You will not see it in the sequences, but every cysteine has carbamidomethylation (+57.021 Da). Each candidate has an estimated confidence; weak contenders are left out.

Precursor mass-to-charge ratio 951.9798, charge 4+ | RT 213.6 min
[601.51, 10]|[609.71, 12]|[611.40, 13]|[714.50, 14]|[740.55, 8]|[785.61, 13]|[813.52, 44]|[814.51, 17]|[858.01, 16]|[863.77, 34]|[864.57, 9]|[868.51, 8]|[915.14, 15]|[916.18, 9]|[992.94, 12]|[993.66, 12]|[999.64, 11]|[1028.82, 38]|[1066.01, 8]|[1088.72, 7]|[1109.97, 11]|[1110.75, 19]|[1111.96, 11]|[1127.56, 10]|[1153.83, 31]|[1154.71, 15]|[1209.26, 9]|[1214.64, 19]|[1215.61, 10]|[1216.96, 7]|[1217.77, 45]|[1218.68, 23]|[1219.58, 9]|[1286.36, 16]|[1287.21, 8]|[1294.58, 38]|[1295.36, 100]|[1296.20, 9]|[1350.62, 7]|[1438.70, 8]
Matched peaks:
611.40,y_5
740.55,y_6
868.51,y_7
999.64,y_8
1127.56,y_9
1214.64,y_10
1438.70,y_12
915.14,y_15 2+
992.94,y_17 2+
1028.82,y_18 2+
1109.97,y_19 2+
1153.83,y_20 2+
1294.58,y_23 2+
863.77,y_23 3+
601.51,b_5
714.50,b_6
813.52,b_7
1088.72,b_9
609.71,b_10 2+
1066.01,b_28 3+
1217.77,b_10 or y_21 2+
814.51,b_7 13C
1215.61,y_10 13C
ID: LSRDELVKFEPGQSYAGVVQYSHSQMQEHVSLR, confident
Molecular formula: C166H258N48O53S | Calculated monoisotopic mass: 3803.8690 Da | Error: +5.6 ppm | Intensity explained: 59% | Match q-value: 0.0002 | Measured neutral mass: 3803.890 Da | Residues the ladder does not order: L1-E5, K8-F9, P11-Q13, G17-V18, V19-Y21, S22-H23, H29-R33

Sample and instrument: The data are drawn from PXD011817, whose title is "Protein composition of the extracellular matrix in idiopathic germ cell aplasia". The sample derives from Homo sapiens. The study asks which changes in the testicular extracellular matrix accompany idiopathic germ cell aplasia in infertile men. Decellularized ECM from testis tissue of 10 men with idiopathic non-obstructive azoospermia, split into positive sperm retrieval versus germ cell aplasia, was profiled by label-free proteomics in technical triplicate. Recorded for this sample: material: testis decellularized extracellular matrix; clinical group: idiopathic non-obstructive azoospermia; extract: urea/thiourea/CHAPS/Zwittergent solubilized ECM proteins, tryptic FASP digest. Protein cleavage by trypsin. The peptides were measured on LTQ Orbitrap. Fragment masses are of low resolution, good to about 0.5 m/z.